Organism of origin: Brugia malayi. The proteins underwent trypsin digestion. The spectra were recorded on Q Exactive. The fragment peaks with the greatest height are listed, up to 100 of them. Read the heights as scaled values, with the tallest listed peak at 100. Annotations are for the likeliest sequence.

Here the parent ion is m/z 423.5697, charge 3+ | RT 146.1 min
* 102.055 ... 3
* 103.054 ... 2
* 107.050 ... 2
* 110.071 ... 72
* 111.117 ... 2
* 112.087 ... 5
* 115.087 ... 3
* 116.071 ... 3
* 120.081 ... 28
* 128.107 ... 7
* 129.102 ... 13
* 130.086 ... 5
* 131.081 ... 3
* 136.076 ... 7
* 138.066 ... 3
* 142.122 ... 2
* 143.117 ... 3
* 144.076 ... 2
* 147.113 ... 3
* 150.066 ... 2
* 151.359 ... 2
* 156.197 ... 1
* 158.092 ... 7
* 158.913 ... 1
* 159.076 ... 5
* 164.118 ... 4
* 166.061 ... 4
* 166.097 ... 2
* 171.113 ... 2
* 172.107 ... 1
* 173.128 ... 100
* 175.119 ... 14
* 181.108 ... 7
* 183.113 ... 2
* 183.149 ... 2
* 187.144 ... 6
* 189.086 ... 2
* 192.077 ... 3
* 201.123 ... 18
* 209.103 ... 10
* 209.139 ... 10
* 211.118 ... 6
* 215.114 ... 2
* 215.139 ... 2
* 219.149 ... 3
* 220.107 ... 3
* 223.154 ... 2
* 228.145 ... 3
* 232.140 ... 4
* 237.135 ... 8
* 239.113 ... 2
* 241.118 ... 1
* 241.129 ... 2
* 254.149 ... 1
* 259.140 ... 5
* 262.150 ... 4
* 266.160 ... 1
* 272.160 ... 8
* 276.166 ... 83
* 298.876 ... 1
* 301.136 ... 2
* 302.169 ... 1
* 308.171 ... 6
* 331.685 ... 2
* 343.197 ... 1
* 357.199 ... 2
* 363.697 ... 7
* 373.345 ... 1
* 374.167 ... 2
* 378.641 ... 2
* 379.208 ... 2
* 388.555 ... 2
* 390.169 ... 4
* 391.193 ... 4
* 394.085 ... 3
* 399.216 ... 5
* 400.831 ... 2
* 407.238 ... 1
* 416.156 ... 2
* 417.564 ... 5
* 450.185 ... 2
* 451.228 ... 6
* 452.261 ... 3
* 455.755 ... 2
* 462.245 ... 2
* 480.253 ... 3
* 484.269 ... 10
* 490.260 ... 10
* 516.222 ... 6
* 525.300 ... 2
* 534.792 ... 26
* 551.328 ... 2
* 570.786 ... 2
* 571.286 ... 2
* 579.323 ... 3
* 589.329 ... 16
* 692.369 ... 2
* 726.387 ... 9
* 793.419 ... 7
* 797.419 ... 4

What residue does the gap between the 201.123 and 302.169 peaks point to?
The residue mass of threonine (T) is 101.048, which matches the gap of 101.046.

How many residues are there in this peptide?
12 residues.

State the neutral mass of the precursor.
Using (m/z − 1.00728) × 3, the mass is 1267.687 Da.

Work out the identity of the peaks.
imm. H = 110.071, imm. R-NH3 = 112.087, internal TG-CO = 131.081, internal GL-CO = 143.117, y1-NH3 = 158.092, internal TG = 159.076, internal GL = 171.113, a2 = 173.128, y1 = 175.119, internal AH-CO = 181.108, b2-H2O = 183.113, internal LT-CO = 187.144, b2 = 201.123, internal AH = 209.103, internal HV-CO = 209.139, internal LT = 215.139, internal HV = 237.135, internal LTG-H2O = 254.149, y2-NH3 = 259.140, internal LTG = 272.160, y2 = 276.166, b3 = 302.169, internal AHV = 308.171, b7-H2O(2+) = 331.685, internal TGLA = 343.197, y6(2+) = 363.697, y3-NH3 = 374.167, internal GLAH = 379.208, y3 = 391.193, y7(2+) = 399.216, internal AHVV = 407.238, p-H2O(3+) = 417.564, internal HVVD = 451.228, y8(2+) = 455.755, y9(2+) = 484.269, y4 = 490.260, b6-H2O = 525.300, y10(2+) = 534.792, y5 = 589.329, y6 = 726.387, y7 = 797.419

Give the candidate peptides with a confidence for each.
SLTGLAHVVDTR (almost certain)

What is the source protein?
Bm5678 (Bm5678, A0A0J9Y5L2), residues 627 to 638.

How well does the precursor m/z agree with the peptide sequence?
That is an error of -0.9 ppm, since the calculated m/z is 423.5701.

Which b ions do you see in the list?
b2 and b3.

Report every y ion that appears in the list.
y1, y2, y3, y4, y5, y6, y7, y8, y9 and y10.